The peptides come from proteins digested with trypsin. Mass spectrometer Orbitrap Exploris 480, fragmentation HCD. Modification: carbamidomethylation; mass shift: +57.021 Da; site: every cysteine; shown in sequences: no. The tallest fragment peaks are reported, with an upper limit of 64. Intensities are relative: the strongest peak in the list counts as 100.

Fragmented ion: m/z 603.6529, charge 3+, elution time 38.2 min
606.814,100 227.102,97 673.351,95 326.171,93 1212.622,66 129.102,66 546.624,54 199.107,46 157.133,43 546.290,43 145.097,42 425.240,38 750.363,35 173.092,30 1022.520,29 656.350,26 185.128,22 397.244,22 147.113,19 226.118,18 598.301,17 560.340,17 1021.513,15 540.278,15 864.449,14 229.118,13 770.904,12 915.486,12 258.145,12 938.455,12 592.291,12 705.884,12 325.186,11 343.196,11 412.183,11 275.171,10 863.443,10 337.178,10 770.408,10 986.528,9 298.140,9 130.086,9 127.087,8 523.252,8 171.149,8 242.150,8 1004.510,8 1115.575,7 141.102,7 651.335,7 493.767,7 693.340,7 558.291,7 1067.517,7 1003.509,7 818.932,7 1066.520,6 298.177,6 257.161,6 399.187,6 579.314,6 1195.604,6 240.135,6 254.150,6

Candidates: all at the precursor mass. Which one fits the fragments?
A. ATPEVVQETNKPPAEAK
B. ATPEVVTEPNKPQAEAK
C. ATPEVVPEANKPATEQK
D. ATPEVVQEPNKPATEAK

C (ATPEVVPEANKPATEQK). Matched b and y ions per candidate: 10 for A, 10 for B, 17 for C and 9 for D.

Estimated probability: 99%
Peaks accounted for:
- 147.113: y1
- 275.171: y2
- 673.351: y6
- 337.178: y6(2+)
- 915.486: y8
- 986.528: y9
- 493.767: y9(2+)
- 1115.575: y10
- 558.291: y10(2+)
- 1212.622: y11
- 606.814: y11(2+)
- 656.350: y12(2+)
- 705.884: y13(2+)
- 770.408: y14(2+)
- 818.932: y15(2+)
- 546.290: y15(3+)
- 173.092: b2
- 399.187: b4
- 129.102: y1-H2O
- 130.086: y1-NH3
- 257.161: y2-H2O
- 258.145: y2-NH3
- 1195.604: y11-NH3
- 598.301: y11-NH3(2+)
- 579.314: b6-H2O
- 145.097: a2
- 242.150: a3
- 298.140: internal-PEA
- 326.171: internal-PEV
- 412.183: internal-PEAN
- 425.240: internal-PEVV
- 540.278: internal-PEANK
- 651.335: internal-PEVVPE
- 546.624: y15(3+) M+1
- 770.904: y14(2+) M+1